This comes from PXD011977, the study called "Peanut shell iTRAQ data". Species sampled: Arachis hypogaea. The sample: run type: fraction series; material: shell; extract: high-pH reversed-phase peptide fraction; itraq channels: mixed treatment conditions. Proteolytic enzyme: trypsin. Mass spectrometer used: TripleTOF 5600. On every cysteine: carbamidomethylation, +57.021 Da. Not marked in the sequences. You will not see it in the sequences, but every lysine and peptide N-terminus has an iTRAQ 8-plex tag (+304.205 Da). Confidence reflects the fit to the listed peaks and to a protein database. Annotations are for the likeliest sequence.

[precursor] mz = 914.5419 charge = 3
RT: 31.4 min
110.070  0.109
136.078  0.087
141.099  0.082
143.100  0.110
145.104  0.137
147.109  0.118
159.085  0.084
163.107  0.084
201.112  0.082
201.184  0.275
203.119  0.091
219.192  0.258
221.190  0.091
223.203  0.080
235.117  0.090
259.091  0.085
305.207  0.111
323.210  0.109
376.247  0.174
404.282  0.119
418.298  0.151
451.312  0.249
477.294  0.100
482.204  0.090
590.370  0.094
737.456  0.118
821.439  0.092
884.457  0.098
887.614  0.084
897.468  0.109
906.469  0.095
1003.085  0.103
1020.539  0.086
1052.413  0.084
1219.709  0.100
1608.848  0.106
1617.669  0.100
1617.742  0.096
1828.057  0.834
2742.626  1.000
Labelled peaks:
y1 451.31
y5 887.61
y16^2 1003.09
b1 376.25
b2 477.29
b3 590.37
imm(H) 110.07
whole tag 305.21
Sequence: ATIFPHNVGLGATRDPLLLK (confidence 90%)
Formula: C112[13C]14H209N33[15N]2O32
Precursor error: -6.4 ppm
Matched intensity: 17%
Bond coverage: 6 of 19
Observed mass: 2740.604 Da